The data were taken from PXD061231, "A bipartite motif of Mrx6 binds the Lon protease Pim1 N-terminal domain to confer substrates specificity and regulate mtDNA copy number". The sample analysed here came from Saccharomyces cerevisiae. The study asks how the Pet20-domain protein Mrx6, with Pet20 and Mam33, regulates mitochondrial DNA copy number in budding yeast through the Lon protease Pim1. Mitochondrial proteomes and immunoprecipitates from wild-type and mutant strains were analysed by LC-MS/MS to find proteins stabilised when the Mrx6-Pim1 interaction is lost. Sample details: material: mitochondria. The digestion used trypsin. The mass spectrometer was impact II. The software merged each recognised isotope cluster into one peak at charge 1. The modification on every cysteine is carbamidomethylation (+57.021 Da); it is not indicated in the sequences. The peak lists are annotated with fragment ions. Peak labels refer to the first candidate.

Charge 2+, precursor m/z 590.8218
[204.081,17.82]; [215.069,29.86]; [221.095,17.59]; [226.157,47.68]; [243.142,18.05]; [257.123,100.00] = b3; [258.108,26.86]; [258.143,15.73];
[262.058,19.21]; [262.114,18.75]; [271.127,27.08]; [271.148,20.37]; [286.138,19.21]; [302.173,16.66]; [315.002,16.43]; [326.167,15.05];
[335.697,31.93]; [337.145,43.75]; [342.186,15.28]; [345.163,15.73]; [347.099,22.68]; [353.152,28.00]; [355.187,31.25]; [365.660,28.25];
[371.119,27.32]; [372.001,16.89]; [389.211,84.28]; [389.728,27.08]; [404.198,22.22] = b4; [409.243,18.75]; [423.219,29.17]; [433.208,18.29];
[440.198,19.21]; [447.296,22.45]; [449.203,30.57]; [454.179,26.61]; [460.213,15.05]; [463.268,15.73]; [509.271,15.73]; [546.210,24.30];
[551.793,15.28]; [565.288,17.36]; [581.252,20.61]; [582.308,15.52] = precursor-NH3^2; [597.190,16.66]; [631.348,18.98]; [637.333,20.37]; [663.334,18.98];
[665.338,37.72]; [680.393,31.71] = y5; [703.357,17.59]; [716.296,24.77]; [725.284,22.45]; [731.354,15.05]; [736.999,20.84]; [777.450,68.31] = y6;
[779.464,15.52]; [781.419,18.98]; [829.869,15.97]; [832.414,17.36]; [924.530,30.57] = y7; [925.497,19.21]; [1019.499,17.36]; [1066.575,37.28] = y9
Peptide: NAAFPKEYIK
Posterior probability: 90%
Next best: -
Modifications: none; Formula: C56H85N13O15; Calculated monoisotopic mass: 1179.6288 Da; Precursor mass error: +0.2 ppm; Explained intensity: 19%; Bonds covered: 4 of 9; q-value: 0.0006; Stretches of unproven order: K6-K10